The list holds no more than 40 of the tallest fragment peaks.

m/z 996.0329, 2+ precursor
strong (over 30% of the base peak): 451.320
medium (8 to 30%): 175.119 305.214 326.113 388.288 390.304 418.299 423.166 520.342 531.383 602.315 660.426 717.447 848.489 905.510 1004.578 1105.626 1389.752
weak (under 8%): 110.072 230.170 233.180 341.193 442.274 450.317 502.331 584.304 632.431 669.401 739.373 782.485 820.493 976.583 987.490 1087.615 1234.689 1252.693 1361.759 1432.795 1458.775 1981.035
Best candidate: [+304.2071]-ILEGMGVTFHC[+47.9847]K[+304.2071] (possible)
Neutral mass: 1990.051 Da
Peak assignments: 451.320 is y1, 602.315 is y2, 739.373 is y3, 987.490 is y5, 418.299 is b1, 531.383 is b2, 660.426 is b3, 717.447 is b4, 848.489 is b5, 905.510 is b6, 1004.578 is b7, 1105.626 is b8, 1252.693 is b9, 1389.752 is b10, 584.304 is y2-H2O, 1087.615 is b8-H2O, 1234.689 is b9-H2O, 390.304 is a1, 632.431 is a3, 820.493 is a5, 976.583 is a7, 1361.759 is a10, 110.072 is immonium H, 305.214 is tag ion

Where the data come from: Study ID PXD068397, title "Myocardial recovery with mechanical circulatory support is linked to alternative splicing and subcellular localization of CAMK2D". Sample from Homo sapiens. enzyme=trypsin. The experiment used Q Exactive HF-X as its mass spectrometer. Processing: isotope clusters collapsed and converted to charge 1; other peaks left as measured.